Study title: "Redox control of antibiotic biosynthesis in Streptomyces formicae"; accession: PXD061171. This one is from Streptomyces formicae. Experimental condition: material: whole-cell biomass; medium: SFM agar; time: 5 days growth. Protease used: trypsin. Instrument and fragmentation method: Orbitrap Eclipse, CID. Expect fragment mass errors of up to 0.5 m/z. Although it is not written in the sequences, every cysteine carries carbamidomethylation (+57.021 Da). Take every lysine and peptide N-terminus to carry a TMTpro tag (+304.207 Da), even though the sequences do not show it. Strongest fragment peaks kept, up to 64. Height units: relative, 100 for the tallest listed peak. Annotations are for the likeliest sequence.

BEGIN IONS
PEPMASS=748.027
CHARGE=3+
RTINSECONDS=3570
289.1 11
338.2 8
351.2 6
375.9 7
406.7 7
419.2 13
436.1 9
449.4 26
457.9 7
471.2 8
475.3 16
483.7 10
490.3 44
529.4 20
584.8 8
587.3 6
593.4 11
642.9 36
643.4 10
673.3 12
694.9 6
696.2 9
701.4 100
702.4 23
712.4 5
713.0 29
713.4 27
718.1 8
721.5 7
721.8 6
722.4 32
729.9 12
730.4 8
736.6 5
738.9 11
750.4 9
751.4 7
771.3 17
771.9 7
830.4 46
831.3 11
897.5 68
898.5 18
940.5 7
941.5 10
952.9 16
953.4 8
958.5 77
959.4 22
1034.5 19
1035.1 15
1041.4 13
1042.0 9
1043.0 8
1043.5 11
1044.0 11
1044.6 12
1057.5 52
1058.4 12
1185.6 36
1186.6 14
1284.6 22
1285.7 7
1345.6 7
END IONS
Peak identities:
338.2 → y2
475.3 → y3
701.4 → y5
351.2 → y5(2+)
830.4 → y6
958.5 → y7
529.4 → y8(2+)
1345.6 → y10
673.3 → y10(2+)
419.2 → b1
490.3 → b2
750.4 → b4
897.5 → b5
1284.6 → b8
642.9 → b8(2+)
771.3 → b10(2+)
952.9 → b13(2+)
1034.5 → b14(2+)
940.5 → y7-H2O
722.4 → a4
449.4 → y10(3+) or b5(2+)
593.4 → y9(2+) or b7(2+)
1057.5 → y8 or b6
1185.6 → y9 or b7
702.4 → y5 13C
831.3 → y6 13C
898.5 → b5 13C
959.4 → y7 13C
1285.7 → b8 13C
Possible sequences:
- NAPYFCQVQEPEHYR [99%]
Mods: only the fixed ones | Theoretical neutral mass: 2241.0598 Da | Share of listed intensity explained: 69% | Source protein: N-carbamoylputrescine amidase / Omega amidase (Nit2-like protein) (KY5_6701, A0A291QJ17) | Location: 47-61 | Taxon: Streptomyces formicae | Observed mass: 2241.059 Da | Peptide ends: one end was not made by the enzyme | Stretches of unproven order: P3-Y4, C6-Q7, P11-E12